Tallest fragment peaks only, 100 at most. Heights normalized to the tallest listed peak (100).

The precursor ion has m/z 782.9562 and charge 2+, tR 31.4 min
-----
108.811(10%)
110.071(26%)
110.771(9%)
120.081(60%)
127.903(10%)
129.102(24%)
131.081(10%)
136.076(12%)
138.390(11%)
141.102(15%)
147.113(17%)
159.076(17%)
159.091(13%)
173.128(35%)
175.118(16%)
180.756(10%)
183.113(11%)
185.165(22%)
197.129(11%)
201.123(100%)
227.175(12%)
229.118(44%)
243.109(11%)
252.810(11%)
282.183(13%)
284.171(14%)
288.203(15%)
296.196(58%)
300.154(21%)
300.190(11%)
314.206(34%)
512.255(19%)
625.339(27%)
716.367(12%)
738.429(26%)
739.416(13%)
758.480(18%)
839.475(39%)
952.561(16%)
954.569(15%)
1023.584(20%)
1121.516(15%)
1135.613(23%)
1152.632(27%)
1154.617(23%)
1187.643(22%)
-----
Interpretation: ISIVEALTLLNNHK (high)
PTMs: none; Molecular formula: C70H121N19O21; Calculated mass: 1563.8984 Da; Error: -0.4 ppm; Matched intensity: 62%; Backbone bonds with an ion: 11 of 13; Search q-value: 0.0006; From protein: NADH dehydrogenase [ubiquinone] 1 alpha subcomplex assembly factor 4 (NDUFAF4, Q9P032); Position in protein: 114-127; Stretches of unproven order: I1-S2
Ion assignments: 110.071 (immonium H) | 129.102 (y1-H2O) | 147.113 (y1) | 173.128 (a2) | 183.113 (b2-H2O) | 201.123 (b2) | 227.175 (int(LL)) | 229.118 (int(VE)) | 282.183 (int(SIV-H2O)) | 284.171 (y2) | 296.196 (b3-H2O) | 300.154 (int(VEA)) | 300.190 (int(SIV)) | 314.206 (b3) | 512.255 (y4) | 625.339 (y5) | 738.429 (y6) | 839.475 (y7) | 952.561 (y8) | 1023.584 (y9) | 1135.613 (y10-NH3) | 1152.632 (y10)

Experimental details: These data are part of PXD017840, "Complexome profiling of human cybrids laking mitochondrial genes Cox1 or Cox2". The sample under study is from Homo sapiens. Cleaved with trypsin. Spectra were acquired by HCD fragmentation; the instrument was Q Exactive.